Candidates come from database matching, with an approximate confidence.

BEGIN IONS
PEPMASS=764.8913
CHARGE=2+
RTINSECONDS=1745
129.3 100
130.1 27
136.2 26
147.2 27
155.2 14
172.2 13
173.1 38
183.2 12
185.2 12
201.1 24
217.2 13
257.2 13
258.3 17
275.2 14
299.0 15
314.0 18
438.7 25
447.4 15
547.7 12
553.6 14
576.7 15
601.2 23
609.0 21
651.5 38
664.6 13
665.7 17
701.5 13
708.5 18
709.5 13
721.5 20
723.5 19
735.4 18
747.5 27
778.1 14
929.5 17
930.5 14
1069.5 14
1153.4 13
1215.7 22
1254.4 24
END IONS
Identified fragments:
147.2 → y(1) +K
275.2 → y(2) +K
721.5 → y(6)
929.5 → y(8) +HA
1215.7 → y(11) +GND
708.5 → y(13)^2+ +SI
201.1 → b(2) +IS
314.0 → b(3) +I
1254.4 → b(12)
129.3 → y(1)-H2O
257.2 → y(2)-H2O
258.3 → y(2)-NH3
183.2 → b(2)-H2O
173.1 → a(2)
136.2 → imm Y
Peptide: ISIGNDHAGPEYKK, probability 0.99
Formula: C67H105N19O22 | Theoretical neutral mass: 1527.7682 Da | Share of listed intensity explained: 48% | Bond coverage: 7 of 13 | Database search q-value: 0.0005 | Residues whose order the peaks leave open: G4-D6, H7-A8, G9-Y12

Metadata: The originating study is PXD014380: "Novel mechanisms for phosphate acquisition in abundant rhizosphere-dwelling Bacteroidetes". The sample was obtained from Flavobacterium sp. 316. Recorded for this sample: strain: DSM2064 (UW101); treatment: phosphate replete; dose: 1.4 mM KH2PO4; medium: Minimal A medium with glucose. Proteins were proteolysed with trypsin. Run on Orbitrap Fusion ETD. Fragment m/z values are accurate only to about 0.5.